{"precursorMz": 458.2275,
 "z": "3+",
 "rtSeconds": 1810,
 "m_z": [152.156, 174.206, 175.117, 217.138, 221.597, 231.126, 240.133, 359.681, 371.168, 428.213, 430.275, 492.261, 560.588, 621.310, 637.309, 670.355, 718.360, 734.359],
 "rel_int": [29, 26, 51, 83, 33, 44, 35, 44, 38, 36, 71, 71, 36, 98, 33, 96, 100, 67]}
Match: M(ox)LEKHPEMVSR
Probability: 99%
Other contenders: none in contention
Modifications: oxidation on M1
Monoisotopic mass: 1371.6639 Da
Intensity explained: 50%
Bond coverage: 5 of 10
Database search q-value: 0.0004
Measured neutral mass: 1371.661 Da
Stretches of unproven order: M1-K4, M8-S10
Assignments:
175.117,y1
359.681,y6^2
428.213,y7^2
492.261,y4
621.310,y5
637.309,b5-18
718.360,y6
734.359,b6-18

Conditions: This sample is of Mus musculus origin. Cleaved with trypsin. Fragmentation was carried out by HCD, with Orbitrap Exploris 480 as the instrument.